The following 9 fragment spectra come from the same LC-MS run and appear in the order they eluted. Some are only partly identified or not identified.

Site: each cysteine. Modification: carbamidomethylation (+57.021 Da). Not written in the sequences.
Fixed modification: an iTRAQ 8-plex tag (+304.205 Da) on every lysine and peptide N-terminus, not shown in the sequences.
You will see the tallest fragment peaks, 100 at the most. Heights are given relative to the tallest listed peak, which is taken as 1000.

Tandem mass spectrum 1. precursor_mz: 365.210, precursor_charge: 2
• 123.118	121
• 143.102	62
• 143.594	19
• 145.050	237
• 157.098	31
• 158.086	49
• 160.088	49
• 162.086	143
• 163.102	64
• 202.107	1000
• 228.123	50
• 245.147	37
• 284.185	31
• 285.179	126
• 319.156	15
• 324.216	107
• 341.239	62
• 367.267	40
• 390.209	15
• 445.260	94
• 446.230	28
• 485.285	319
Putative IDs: unassigned

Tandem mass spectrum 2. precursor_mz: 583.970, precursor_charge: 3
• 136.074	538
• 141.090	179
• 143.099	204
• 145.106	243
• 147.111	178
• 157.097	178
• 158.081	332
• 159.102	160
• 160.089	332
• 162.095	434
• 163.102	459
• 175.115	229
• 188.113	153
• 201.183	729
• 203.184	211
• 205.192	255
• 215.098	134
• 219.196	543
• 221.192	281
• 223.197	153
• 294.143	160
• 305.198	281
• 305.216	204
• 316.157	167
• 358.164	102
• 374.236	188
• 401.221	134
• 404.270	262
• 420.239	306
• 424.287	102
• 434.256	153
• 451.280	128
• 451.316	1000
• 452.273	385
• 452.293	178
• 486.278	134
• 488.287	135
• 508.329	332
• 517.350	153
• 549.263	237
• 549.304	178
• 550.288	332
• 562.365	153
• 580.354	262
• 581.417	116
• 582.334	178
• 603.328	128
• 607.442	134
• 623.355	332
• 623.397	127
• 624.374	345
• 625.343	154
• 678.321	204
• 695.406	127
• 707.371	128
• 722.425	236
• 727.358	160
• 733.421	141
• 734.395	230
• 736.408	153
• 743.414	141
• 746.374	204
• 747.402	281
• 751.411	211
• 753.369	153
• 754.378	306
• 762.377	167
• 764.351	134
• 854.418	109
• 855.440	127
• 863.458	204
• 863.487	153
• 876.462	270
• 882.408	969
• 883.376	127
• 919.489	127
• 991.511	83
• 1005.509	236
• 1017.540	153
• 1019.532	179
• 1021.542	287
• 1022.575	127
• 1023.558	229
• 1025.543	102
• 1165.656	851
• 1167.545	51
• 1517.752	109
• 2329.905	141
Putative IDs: unknown

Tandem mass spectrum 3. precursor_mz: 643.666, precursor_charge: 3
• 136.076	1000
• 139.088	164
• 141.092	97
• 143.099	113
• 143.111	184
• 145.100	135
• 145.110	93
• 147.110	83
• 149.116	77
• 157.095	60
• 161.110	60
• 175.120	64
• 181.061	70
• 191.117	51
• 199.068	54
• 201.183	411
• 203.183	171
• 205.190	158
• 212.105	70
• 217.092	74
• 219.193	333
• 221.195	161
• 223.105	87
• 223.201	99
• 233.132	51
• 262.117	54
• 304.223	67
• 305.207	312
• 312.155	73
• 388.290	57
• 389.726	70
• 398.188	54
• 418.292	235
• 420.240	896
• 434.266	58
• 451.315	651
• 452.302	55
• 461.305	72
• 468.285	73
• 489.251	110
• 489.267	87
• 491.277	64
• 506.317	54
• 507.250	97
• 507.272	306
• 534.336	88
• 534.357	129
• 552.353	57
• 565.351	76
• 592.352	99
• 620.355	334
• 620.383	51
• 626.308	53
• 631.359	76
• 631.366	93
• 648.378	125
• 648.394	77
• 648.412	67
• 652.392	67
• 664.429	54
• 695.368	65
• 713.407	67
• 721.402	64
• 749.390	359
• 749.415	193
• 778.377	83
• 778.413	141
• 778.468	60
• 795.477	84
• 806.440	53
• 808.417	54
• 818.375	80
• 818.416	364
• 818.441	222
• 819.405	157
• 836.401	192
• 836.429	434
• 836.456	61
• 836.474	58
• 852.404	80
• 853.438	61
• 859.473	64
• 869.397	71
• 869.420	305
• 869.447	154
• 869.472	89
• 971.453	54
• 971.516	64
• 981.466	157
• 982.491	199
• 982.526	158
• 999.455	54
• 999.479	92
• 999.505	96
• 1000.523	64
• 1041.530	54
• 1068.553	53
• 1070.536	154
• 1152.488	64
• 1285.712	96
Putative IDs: not identified

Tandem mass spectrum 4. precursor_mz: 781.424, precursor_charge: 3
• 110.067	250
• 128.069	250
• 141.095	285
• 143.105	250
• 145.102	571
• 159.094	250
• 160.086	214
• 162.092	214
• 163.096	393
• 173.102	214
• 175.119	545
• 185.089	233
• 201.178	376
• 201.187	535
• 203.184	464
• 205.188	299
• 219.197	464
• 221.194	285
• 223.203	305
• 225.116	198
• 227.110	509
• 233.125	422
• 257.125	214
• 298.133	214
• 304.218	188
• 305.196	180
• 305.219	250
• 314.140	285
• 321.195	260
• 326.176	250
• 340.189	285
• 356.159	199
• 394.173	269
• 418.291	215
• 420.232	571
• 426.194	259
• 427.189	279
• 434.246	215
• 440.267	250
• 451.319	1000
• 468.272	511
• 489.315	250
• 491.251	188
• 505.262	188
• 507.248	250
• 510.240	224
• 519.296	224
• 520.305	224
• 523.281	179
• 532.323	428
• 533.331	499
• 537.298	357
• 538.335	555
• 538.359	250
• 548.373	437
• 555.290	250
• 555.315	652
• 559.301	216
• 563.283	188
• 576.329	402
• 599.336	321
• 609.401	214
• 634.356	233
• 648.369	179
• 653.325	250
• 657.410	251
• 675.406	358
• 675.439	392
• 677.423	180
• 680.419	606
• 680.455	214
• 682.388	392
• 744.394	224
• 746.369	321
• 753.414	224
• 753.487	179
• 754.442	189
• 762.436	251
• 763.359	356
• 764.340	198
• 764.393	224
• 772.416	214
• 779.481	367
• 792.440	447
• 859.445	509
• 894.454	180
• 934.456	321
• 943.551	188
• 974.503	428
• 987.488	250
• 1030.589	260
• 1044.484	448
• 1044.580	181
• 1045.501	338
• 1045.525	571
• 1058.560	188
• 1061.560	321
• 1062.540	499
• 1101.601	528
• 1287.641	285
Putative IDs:
#1 YSPPPQSPELYVAASK (0.80)
Matched peaks: y3++ 305.196; y1 451.319; b1 468.272; b2-H2O 537.298; y2 538.359; b2 555.315; b3-H2O 634.356; y4 680.419; y5 779.481; b7 1061.560; b9 1287.641

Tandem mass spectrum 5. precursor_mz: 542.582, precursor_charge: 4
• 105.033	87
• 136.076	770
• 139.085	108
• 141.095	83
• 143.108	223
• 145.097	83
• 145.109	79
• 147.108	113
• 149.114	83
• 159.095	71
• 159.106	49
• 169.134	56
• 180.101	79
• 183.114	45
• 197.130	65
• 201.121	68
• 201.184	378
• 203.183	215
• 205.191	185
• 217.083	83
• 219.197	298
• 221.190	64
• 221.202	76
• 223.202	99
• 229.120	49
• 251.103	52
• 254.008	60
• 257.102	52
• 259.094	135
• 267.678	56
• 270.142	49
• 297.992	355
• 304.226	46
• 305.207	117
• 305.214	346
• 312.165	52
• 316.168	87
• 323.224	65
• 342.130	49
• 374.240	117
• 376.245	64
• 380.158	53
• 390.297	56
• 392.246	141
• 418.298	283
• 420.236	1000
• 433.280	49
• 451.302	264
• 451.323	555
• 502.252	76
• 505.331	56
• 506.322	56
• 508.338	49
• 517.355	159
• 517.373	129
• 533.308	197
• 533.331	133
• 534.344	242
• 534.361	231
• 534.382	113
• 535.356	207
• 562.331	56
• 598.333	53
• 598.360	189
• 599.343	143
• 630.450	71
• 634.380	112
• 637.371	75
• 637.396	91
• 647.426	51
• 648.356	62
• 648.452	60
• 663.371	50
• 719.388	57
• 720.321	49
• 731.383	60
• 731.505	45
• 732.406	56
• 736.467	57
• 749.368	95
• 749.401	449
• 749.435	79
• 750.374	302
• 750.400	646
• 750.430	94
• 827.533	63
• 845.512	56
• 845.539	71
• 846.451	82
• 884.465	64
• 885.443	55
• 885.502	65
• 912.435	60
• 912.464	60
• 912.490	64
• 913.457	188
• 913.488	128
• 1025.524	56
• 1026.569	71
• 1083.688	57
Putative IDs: unknown

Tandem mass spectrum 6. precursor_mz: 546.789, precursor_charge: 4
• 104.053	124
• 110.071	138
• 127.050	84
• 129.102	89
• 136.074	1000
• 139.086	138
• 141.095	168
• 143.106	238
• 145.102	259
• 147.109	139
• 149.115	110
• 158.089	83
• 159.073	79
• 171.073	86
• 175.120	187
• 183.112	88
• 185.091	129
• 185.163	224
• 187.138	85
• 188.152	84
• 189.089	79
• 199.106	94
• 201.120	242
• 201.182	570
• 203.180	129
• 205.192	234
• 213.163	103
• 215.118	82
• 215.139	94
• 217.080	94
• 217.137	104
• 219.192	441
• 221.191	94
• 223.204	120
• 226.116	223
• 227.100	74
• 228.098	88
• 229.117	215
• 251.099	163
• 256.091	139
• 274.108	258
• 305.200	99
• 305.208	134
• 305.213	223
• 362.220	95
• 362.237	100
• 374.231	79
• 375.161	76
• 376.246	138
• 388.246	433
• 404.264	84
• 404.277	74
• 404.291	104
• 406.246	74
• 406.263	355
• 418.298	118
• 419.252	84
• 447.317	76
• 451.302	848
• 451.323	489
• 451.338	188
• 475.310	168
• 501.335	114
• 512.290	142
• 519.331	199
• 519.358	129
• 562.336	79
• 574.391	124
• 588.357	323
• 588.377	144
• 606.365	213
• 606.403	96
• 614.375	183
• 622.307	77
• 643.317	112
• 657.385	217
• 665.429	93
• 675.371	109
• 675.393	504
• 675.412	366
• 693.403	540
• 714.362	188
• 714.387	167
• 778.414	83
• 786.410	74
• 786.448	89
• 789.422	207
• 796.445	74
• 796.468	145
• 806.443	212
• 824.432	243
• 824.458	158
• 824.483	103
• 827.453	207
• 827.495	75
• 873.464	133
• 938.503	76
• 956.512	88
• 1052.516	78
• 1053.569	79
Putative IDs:
#1 TLSSMITGDTSGDYK (0.80)
Matched peaks: Imm-M 104.053; Imm-Y 136.074; intact tag 305.213; b1 406.263; y1 451.323; b2-H2O 501.335; b3-H2O 588.357; b3 606.365; y2 614.375; b4-H2O 675.393; b4 693.403; b5-H2O 806.443; b5 824.458; y5 873.464; y6-H2O 956.512

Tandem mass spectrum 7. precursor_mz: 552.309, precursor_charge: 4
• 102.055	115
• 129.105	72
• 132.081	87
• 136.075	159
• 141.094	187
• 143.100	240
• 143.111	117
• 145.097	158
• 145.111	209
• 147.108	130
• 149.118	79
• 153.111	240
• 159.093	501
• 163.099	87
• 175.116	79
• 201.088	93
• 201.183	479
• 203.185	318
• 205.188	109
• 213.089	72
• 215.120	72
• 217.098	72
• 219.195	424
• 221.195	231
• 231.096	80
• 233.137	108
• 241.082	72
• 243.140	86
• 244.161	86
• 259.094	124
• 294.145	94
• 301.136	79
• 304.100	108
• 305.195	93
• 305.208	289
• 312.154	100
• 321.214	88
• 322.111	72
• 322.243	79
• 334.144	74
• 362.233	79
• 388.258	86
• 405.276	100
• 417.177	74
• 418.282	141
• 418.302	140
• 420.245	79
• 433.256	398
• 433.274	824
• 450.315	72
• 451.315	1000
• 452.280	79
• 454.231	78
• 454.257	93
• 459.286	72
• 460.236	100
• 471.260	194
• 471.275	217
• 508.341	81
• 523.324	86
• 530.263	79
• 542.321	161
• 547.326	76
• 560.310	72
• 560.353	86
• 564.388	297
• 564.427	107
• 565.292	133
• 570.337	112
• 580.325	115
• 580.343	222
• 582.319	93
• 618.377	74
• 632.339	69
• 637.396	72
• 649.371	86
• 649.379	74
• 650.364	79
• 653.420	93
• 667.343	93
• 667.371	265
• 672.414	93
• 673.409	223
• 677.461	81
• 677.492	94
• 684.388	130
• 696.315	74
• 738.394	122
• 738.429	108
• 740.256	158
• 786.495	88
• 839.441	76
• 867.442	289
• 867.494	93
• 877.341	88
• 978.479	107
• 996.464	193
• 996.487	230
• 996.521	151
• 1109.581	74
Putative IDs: unassigned

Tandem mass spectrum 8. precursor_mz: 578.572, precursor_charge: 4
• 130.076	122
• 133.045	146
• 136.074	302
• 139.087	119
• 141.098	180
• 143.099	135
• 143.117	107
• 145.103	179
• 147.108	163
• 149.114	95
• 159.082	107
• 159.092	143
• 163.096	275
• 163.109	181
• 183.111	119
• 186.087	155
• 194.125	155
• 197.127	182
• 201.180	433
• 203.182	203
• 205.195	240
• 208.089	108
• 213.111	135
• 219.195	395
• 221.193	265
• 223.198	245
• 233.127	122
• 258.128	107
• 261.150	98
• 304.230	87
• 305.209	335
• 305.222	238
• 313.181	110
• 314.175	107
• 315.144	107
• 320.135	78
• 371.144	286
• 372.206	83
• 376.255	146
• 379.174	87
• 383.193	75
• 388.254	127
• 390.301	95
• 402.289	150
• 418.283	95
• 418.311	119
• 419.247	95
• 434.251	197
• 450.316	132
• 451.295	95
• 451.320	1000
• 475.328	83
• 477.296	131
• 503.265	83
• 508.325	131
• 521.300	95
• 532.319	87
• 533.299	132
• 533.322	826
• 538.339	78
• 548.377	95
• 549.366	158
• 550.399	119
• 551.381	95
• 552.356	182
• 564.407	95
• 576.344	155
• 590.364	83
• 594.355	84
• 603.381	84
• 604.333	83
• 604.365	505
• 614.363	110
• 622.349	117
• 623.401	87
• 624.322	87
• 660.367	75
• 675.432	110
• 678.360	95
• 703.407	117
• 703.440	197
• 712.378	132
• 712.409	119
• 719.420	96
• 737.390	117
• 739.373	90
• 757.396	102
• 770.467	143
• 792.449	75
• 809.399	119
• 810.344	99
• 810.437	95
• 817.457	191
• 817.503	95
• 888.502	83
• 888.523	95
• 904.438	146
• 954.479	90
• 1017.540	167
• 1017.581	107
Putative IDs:
#1 IDAVNAEIIQEVCTK (0.85)
Chemical formula: C86[13C]14H171N25[15N]2O32S; Monoisotopic mass: 2310.2715 Da; Protein: Mitochondrial-processing peptidase subunit beta (PMPCB, A0ABI7XW26); Residues: 442-456
Matched peaks: intact tag 305.209; a1 390.301; y1 451.320; b2 533.322; y2 552.356; b3 604.365; a4 675.432; b4 703.440; y9++ 712.378; y3 712.409; b5 817.457; b6 888.502; b7 1017.540

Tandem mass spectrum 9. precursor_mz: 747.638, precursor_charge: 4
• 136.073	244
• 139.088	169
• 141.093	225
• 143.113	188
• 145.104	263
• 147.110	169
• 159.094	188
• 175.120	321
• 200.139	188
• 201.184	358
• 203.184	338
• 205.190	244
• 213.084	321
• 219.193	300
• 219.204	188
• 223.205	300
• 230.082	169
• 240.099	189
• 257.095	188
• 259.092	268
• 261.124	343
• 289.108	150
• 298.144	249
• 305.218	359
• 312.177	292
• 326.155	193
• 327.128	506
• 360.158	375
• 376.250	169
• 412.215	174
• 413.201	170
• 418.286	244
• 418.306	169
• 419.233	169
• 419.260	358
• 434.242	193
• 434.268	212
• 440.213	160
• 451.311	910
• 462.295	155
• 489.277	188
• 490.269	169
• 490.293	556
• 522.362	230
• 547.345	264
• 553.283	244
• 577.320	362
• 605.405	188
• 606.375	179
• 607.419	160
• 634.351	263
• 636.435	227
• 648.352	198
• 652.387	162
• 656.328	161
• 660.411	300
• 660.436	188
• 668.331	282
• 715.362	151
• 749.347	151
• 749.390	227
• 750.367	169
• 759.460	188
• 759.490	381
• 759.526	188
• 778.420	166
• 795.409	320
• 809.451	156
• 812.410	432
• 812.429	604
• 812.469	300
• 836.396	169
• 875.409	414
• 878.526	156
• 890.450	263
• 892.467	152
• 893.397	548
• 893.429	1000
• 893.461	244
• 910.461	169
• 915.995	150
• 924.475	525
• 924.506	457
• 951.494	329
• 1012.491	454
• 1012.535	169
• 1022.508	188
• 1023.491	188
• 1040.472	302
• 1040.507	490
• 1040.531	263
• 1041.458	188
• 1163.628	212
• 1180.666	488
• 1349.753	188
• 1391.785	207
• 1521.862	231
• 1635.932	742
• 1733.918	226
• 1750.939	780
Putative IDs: unknown

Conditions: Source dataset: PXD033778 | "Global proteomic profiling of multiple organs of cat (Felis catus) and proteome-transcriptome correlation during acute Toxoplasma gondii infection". Species sampled: Felis catus. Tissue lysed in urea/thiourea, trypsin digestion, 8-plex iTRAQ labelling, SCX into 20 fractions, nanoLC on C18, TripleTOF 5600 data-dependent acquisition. Conditions of this sample: time: 7 days post-infection. Digested with trypsin. The peptides were measured on TripleTOF 5600.